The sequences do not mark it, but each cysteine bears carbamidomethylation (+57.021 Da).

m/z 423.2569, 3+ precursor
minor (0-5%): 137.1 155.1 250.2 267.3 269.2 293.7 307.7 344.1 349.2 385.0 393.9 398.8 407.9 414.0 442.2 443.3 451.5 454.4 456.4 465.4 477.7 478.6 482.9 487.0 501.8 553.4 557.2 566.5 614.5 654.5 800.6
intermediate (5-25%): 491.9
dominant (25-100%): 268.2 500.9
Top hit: DR[+10.0083]K[+8.0142]PVTVADLK[+8.0142] [very high]
Mods: a heavy SILAC label on R2, a heavy SILAC label on K3 and a heavy SILAC label on K11 | Chemical formula: C36[13C]18H96N8[15N]8O17 | Matched intensity: 80% | Cleavages seen: 6 of 10 | Protein's organism: Staphylococcus aureus | Observed mass: 1266.749 Da | Residues whose order the peaks leave open: R2-V5, L10-K11
Labelled peaks:
mz,ion
268.2,y2
553.4,y5
654.5,y6
385.0,y10+++
614.5,b5
407.9,b7++
443.3,b8++
500.9,b9++
137.1,y1-H2O
250.2,y2-H2O
491.9,b9-H2O++

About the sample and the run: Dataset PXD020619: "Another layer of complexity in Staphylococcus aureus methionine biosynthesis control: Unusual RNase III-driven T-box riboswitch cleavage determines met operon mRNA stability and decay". Taxon: Staphylococcus aureus subsp. aureus str. Newman. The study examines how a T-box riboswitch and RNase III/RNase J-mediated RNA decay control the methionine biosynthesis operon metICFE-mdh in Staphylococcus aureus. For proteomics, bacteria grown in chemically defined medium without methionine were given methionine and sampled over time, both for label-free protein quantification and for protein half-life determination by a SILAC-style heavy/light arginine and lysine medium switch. Digested with trypsin. How were the ions fragmented? By CID. MS2 resolution: low (0.5 m/z tolerance).